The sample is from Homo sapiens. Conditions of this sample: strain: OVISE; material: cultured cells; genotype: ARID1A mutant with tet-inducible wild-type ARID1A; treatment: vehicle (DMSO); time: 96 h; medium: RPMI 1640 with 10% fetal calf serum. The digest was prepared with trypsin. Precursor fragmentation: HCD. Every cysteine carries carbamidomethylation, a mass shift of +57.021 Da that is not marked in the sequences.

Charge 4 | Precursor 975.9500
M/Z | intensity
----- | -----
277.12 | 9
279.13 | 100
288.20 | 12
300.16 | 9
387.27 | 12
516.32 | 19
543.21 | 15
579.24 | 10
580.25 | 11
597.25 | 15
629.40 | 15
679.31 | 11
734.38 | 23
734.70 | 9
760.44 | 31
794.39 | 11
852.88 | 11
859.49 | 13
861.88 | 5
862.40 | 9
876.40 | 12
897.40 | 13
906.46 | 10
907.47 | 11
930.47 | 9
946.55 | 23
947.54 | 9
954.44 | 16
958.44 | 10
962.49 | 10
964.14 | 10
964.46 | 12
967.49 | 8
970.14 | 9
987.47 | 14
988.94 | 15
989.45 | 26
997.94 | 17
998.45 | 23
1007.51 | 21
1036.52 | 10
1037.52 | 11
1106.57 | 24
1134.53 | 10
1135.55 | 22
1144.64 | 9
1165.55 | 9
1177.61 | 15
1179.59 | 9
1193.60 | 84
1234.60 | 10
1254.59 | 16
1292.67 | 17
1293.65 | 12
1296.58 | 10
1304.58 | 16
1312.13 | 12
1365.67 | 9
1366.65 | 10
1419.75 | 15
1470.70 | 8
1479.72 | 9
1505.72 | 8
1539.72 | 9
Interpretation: DGAQHAVLANCHFDSVANSPGASDDAVSCSVMLEVLR via the M+1 peak
Posterior probability: 0.90
Mods: only the fixed ones
Elemental formula: C161H255N49O58S3
Theoretical neutral mass: 3898.7673 Da
Source protein: Endoplasmic reticulum metallopeptidase 1 (ERMP1, Q7Z2K6)
Location: 194-230
Measured neutral mass: 3899.771 Da (M+1 peak)
Order not shown by the fragments: D1-A6, L8-V16, P20-G21, A22-A26, L36-R37
What each peak is:
- y2, 288.20
- y3, 387.27
- y4, 516.32
- internal PGASDD, 543.21
- b6, 580.25
- y5, 629.40
- b7, 679.31
- y6, 760.44
- b16-H2O²⁺, 852.88
- y7, 859.49
- b16²⁺, 861.88
- y16²⁺, 876.40
- b17²⁺, 897.40
- y8, 946.55
- b18²⁺, 954.44
- b19-H2O²⁺, 988.94
- b19-NH3²⁺, 989.45
- b19²⁺, 997.94
- b19²⁺ iso1, 998.45
- y9, 1106.57
- y10, 1193.60
- y11, 1292.67
- b26²⁺, 1304.58